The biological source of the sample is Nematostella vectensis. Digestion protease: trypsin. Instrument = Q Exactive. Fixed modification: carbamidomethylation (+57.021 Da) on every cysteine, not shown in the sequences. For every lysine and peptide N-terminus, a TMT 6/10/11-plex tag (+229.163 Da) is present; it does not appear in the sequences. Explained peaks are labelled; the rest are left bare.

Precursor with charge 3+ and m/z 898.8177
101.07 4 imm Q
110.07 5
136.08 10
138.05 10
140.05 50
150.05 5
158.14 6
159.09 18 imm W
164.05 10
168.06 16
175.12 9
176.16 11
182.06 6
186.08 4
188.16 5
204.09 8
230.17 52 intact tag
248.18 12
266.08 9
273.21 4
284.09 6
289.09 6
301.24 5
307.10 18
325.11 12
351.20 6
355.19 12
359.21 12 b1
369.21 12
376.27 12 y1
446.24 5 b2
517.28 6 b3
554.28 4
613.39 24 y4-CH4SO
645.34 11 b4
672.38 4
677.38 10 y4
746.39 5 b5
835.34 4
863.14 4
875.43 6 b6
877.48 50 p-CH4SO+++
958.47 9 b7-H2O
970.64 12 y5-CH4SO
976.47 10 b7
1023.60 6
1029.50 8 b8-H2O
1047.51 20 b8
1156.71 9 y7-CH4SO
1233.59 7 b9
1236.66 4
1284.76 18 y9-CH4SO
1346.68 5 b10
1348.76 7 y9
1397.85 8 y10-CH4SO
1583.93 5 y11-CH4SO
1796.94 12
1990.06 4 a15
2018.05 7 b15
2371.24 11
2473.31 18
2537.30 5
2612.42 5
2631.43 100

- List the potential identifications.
  ESAQTETAWIGAGEKPGM[+15.9949]K (prob. 99%)